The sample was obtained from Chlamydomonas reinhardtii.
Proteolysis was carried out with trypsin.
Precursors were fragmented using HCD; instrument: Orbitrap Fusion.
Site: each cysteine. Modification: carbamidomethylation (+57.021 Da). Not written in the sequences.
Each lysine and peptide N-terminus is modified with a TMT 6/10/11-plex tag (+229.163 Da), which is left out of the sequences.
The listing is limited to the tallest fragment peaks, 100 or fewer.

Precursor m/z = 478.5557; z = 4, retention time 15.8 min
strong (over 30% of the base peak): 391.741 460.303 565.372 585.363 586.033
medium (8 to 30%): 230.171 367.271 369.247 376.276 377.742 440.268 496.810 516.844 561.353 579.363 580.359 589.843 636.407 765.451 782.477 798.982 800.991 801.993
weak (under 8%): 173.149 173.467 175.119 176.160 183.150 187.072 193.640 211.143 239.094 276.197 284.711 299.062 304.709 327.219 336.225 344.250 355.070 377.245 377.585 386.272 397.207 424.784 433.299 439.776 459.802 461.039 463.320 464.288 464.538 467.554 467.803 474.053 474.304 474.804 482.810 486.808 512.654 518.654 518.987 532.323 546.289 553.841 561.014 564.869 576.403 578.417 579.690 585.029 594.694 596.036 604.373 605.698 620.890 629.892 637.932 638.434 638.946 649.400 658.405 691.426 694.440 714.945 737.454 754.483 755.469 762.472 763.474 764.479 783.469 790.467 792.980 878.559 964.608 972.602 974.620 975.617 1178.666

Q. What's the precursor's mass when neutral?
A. 1910.194 Da, i.e. (m/z − 1.00728) × 4.

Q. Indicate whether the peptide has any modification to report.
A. Negative.

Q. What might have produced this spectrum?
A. RPLGEPLADKK (prob. 0.99)

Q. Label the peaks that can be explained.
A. int(PL-CO) at 183.150; int(GE) at 187.072; b1 2+ at 193.640; int(PL) at 211.143; tag ion at 230.171; b4 2+ at 327.219; y2 2+ at 367.271; y1 at 376.276; y6 3+ at 377.245; b1 at 386.272; b5 2+ at 391.741; int(PLGE) at 397.207; y3 2+ at 424.784; b6 2+ at 440.268; y4 2+ at 460.303; precursor-H2O 4+ at 474.053; precursor-NH3 4+ at 474.304; b7 2+ at 496.810; b10 3+ at 512.654; y5 2+ at 516.844; b8 2+ at 532.323; y6 2+ at 565.372; b9 2+ at 589.843; y7-H2O 2+ at 620.890; y7 2+ at 629.892; b4-NH3 at 636.407; y8-H2O 2+ at 649.400; y8 2+ at 658.405; y9 2+ at 714.945; a5 at 754.483; y10 2+ at 763.474; b5-NH3 at 765.451; b5 at 782.477; b9 at 1178.666

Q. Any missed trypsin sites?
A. After K10; 1 in total.

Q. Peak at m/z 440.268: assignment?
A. m/z 440.268 corresponds to b6 2+, i.e. the first 6 residues (RPLGEP), charge 2+.

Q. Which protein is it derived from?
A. ABC transporter domain-containing protein (CHLRE_16g648700v5, A0A2K3CSN6), residues 158 to 168.